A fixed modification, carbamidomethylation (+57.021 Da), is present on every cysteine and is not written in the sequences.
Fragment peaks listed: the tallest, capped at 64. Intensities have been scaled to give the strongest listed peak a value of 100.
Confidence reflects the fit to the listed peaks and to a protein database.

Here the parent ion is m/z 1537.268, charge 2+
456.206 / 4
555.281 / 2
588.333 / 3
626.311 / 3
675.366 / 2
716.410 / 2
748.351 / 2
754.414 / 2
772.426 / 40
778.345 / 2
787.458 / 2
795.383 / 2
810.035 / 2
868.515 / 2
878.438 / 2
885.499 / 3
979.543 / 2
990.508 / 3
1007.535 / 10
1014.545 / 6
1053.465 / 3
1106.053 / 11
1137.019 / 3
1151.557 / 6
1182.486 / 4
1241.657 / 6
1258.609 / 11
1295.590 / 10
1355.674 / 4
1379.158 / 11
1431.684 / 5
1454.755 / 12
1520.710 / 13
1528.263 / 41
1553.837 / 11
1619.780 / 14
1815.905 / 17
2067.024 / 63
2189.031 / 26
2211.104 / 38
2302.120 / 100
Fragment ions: y6 588.333 | y7 675.366 | y8 772.426 | y9 885.499 | y10 1014.545 | y12 1258.609 | y14 1520.710 | y15 1619.780 | y19 2067.024 | b6 716.410 | b7 787.458 | b9 1007.535 | b11 1241.657 | b12 1355.674 | b13 1454.755 | b14 1553.837 | b16 1815.905 | b19 2189.031 | b20 2302.120 | b20^2 1151.557 | b25^2 1379.158 | y8-H2O 754.414 | b9-NH3 990.508 | parent-H2O^2 1528.263 | internal-PSGVD 456.206 | internal-PSGVDV 555.281
Proposed peptides:
  IVFKNNAGYPHNVVFDEDEIPSGVDVAK, near certain, 99%
Molecular formula: C139H209N35O44
Calculated monoisotopic mass: 3072.5193 Da
Explained intensity: 82%
Backbone bonds with an ion: 14 of 27
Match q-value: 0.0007
Protein: Plastocyanin major isoform, chloroplastic (DRT112, P42699)

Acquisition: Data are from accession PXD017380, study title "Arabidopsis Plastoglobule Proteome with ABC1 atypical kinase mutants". Taxon: Arabidopsis thaliana. Sample conditions: strain: Col-0; time: 2.5 weeks growth; medium: soil, 16 hour photoperiod. Enzyme: trypsin. The spectra were recorded on Q Exactive.